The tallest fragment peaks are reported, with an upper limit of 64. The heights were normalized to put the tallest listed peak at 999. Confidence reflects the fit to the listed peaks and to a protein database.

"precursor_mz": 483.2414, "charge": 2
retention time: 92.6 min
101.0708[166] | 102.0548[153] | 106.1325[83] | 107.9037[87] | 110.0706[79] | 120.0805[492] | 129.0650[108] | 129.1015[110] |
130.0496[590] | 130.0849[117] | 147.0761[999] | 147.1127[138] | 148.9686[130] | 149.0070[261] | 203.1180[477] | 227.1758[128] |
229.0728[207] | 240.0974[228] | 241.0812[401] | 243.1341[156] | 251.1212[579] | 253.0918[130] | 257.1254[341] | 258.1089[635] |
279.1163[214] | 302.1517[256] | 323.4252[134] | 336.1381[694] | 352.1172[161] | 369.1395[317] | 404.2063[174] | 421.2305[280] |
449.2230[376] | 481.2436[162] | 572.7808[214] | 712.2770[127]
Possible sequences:
#1 FMGLLEQQ (95%)
Monoisotopic mass: 964.4688 Da
Mass error: -0.6 ppm
Bond coverage: 4 of 7
Residues whose order the peaks leave open: F1-M2, L5-Q7
Interpreted peaks:
- imm. Q, 101.0708
- imm. E, 102.0548
- imm. F, 120.0805
- y(1)-H2O, 129.0650
- y(1)-NH3, 130.0496
- y(1), 147.0761
- internal LL, 227.1758
- internal LE, 243.1341
- a(2), 251.1212
- y(2)-H2O, 257.1254
- y(2)-NH3, 258.1089
- b(2), 279.1163
- internal MGL, 302.1517
- b(3), 336.1381
- b(4), 449.2230

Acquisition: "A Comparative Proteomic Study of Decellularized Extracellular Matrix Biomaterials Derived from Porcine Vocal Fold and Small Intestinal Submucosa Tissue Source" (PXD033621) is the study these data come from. The sample material stems from Sus scrofa. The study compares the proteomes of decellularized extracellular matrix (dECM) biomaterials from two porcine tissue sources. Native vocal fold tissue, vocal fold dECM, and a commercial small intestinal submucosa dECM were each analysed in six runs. Sample details: material: vocal fold; treatment: decellularized. The protein sample was treated with trypsin for digestion. These spectra were measured on Orbitrap Fusion.